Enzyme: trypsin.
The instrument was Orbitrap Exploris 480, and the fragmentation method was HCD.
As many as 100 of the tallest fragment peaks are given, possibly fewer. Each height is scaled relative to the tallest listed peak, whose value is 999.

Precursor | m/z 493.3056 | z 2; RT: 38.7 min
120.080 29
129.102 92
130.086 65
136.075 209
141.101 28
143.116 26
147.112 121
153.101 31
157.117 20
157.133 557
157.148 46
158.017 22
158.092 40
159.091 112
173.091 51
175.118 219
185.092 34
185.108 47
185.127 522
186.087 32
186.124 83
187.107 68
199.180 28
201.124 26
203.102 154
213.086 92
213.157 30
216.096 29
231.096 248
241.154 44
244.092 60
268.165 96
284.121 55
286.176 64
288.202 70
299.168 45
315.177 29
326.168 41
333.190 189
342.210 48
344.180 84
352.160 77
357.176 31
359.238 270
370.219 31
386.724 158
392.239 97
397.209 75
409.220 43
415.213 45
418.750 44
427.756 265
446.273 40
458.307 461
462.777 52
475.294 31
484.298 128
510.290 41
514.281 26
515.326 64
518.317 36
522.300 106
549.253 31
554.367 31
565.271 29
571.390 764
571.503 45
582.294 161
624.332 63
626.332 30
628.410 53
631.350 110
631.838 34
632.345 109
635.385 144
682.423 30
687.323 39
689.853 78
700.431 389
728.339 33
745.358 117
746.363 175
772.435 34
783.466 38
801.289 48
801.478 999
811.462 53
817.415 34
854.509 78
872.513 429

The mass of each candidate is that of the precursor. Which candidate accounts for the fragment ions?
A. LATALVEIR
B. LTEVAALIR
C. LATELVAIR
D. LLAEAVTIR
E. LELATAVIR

It's C: LATELVAIR. Matching the b and y ions to the spectrum gives 7 for A, 5 for B, 11 for C, 3 for D and 4 for E.

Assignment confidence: confident, 99%
Marked peaks:
a2	157.133
y1-NH3	158.092
internal AT	173.091
y1	175.118
b2	185.127
internal TE-CO	203.102
internal TE-H2O	213.086
internal LV	213.157
internal TE	231.096
b3-H2O	268.165
b3	286.176
y2	288.202
internal TEL-H2O	326.168
y3-NH3	342.210
internal TEL	344.180
y3	359.238
y7-H2O 2+	392.239
b4-H2O	397.209
b4	415.213
y8-H2O 2+	427.756
y4	458.307
precursor-H2O 2+	484.298
b5-H2O	510.290
y5-NH3	554.367
y5	571.390
y6-H2O	682.423
y6	700.431
y7-H2O	783.466
y7	801.478
y8-H2O	854.509
y8	872.513